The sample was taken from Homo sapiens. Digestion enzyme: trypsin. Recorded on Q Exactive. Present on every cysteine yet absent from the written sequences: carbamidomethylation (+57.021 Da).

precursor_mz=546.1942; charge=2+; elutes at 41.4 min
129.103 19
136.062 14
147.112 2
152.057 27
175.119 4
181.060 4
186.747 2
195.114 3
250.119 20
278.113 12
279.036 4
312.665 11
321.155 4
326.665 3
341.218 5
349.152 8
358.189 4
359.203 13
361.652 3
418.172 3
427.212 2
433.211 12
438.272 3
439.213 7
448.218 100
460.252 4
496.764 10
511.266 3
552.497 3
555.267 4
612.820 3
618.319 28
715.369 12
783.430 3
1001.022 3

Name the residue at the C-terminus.
R, that is, arginine.

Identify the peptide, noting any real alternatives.
(+42.01)-S(+79.97)S(+79.97)PASTPSR (confidence 0.99)

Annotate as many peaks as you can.
m/z 618.319: y6
m/z 359.203: y3
m/z 715.369: y7
m/z 460.252: y4
m/z 175.119: y1
m/z 279.036: b2-H3PO4
m/z 358.189: y7^2+

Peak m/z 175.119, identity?
The ion observed at m/z 175.119 is y1. It represents the last residue (R), charge 1+.

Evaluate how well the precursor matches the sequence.
From the calculated m/z, 546.1939, an error of +0.5 ppm follows.

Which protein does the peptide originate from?
DNA replication licensing factor MCM4 (MCM4, P33991), residues 2 to 10.

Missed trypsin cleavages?
Count: 0.